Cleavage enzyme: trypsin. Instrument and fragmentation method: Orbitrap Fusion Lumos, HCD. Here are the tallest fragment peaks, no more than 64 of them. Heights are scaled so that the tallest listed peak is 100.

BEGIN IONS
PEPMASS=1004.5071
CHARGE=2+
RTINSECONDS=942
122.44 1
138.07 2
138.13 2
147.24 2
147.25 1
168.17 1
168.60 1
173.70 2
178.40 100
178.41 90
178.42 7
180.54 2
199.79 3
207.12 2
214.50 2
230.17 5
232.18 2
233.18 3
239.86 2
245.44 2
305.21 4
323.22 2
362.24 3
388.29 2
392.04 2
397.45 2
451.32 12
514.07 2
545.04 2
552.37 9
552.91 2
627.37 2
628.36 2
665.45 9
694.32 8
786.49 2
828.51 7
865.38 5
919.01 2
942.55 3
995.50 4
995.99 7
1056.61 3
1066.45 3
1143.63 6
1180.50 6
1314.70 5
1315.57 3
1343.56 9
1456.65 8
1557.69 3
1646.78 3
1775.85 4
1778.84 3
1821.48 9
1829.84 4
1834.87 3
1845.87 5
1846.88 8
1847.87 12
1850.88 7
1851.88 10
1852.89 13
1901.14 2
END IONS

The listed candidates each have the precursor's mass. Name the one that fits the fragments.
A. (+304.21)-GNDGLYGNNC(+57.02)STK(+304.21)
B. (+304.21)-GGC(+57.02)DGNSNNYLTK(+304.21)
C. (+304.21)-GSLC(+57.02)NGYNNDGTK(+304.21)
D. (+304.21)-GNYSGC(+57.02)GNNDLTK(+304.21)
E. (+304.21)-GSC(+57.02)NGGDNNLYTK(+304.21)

B.

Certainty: confident
Marked peaks: 451.32 is y1 | 1343.56 is b10 | 665.45 is y3 | 552.37 is y2 | 694.32 is b4 | 1456.65 is b11 | 995.99 is precursor-NH3 2+ | 828.51 is y4 | 1180.50 is b9 | 1143.63 is y7 | 1314.70 is y9 | 865.38 is b6 | 995.50 is precursor-H2O 2+ | 305.21 is whole tag | 942.55 is y5 | 362.24 is b1 | 1066.45 is b8 | 1646.78 is y12 | 1315.57 is a10 | 1056.61 is y6 | 1557.69 is b12